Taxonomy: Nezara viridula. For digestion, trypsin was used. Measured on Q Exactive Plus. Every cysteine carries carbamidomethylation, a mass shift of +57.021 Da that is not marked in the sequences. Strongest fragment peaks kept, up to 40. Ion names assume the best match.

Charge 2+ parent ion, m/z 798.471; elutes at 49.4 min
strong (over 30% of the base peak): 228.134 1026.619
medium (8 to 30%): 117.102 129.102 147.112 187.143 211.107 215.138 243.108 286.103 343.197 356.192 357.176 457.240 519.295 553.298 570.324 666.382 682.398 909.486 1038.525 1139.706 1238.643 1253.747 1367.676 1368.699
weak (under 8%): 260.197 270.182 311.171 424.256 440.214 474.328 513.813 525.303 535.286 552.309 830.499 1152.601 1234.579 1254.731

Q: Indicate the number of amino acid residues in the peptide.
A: It contains 14 residues.

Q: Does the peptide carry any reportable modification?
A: No, none to report.

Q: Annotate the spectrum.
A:
y1-18: 129.102
y1: 147.112
a2: 187.143
b2: 215.138
internal QN: 243.108
internal PVN: 311.171
b3: 343.197
internal LQN: 356.192
internal NLPV: 424.256
b4-17: 440.214
b4: 457.240
y4: 474.328
y9^2: 513.813
b5-18: 552.309
b5-17: 553.298
b5: 570.324
internal PVNLEI: 666.382
y12-18^2: 682.398
y7: 830.499
y9: 1026.619
y10: 1139.706
y11: 1253.747

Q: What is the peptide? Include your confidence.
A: TLQNLPVNLEILTK (almost certain, 99%)
Another precursor seems to contribute: VQESLENYIQMLK (2+), giving b2 228.134, y2 260.197, b3 357.176, y4 519.295, y7 909.486, y8 1038.525, y10 1238.643